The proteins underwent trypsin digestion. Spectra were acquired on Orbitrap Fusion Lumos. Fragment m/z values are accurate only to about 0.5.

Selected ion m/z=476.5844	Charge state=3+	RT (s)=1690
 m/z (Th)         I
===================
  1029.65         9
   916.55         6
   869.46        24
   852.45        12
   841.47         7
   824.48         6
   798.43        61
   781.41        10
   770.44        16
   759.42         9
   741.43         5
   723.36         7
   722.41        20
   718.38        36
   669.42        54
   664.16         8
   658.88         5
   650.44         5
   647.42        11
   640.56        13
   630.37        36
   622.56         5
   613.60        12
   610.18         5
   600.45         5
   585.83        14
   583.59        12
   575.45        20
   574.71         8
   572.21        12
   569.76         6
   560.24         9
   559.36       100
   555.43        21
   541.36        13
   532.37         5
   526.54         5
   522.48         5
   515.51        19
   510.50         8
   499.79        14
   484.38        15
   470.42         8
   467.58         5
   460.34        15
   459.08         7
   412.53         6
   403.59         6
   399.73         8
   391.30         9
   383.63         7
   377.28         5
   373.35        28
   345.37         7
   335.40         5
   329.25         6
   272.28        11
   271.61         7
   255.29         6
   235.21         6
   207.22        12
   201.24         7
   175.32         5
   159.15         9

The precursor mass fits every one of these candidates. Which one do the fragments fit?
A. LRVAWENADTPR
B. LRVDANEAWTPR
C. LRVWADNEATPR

Answer: B
Matches among the b and y ions: 6 for A, 13 for B and 5 for C.

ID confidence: 99%
Fragment matches:
159.15 → imm(W)
175.32 → y1
255.29 → y2-NH3
272.28 → y2
335.40 → b6++
373.35 → y3
399.73 → b7++
484.38 → b4
541.36 → y4-H2O
555.43 → b5
559.36 → y4
560.24 → y4 iso1
630.37 → y5
669.42 → b6
741.43 → y6-H2O
759.42 → y6
781.41 → b7-NH3
798.43 → b7
852.45 → b8-NH3
869.46 → b8